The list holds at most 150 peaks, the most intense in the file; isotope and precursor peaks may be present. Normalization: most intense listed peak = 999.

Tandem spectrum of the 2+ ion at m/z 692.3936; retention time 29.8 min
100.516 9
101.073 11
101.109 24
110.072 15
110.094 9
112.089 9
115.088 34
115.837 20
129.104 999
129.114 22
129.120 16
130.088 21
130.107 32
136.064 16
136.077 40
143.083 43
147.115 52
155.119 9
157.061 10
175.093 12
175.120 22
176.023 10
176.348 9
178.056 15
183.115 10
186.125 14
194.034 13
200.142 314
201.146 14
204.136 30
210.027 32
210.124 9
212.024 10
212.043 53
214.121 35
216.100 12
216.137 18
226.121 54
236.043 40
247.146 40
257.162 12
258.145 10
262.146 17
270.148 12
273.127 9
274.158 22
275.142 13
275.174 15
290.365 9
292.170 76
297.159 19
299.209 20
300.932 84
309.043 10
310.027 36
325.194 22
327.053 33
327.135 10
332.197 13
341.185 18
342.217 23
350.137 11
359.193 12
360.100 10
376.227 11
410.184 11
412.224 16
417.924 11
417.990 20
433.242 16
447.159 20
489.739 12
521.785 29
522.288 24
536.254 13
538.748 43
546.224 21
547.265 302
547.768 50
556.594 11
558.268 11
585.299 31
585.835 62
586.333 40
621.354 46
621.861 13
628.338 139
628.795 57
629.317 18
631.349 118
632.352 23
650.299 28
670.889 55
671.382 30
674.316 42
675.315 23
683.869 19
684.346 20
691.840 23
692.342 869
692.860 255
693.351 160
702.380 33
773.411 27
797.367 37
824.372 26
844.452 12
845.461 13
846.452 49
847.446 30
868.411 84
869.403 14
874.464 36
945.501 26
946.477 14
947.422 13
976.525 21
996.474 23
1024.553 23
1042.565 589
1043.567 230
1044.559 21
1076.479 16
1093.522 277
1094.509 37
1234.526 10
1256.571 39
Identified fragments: 147.115 y1 +K, 204.136 y2 +G, 275.174 y3 +A, 332.197 y4 +G, 433.242 y5 +T, 631.349 y7 +PT, 702.380 y8 +A, 874.464 y10 +TA, 945.501 y11 +A, 1042.565 y12 +P, 521.785 y12^2+, 585.835 y13^2+ +K, 621.354 y14^2+ +A, 143.083 b1 +[+43.0058]-V, 214.121 b2 +A, 342.217 b3 +K, 129.104 y1-H2O, 130.088 y1-NH3, 257.162 y3-H2O, 258.145 y3-NH3, 1024.553 y12-H2O, 325.194 b3-NH3, 115.088 a1, 186.125 a2, 683.869 precursor-NH3^2+, 270.148 int. PAT, 341.185 int. PATA, 412.224 int. PATAA, 101.109 imm(K), 522.288 y12^2+ 13C, 586.333 y13^2+ 13C, 621.861 y14^2+ 13C, 632.352 y7 13C, 1043.567 y12 13C
Likeliest peptide: [+43.0058]-VAKPATAAPTTGAGK
ID confidence: very likely
Modified residues: carbamylation on the N-terminus | Precursor mass error: +15.1 ppm | Matched intensity: 38% | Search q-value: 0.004 | From protein: Translation initiation factor IF-2 (infB, A0AB35FX10)

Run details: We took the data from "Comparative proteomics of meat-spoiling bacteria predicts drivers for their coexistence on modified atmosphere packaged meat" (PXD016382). Conditions of this sample: material: bacterial cells; medium: meat simulation medium; time: exponential growth phase. Peptides were produced with trypsin as the protease. Instrument and fragmentation method: Q Exactive HF-X, HCD.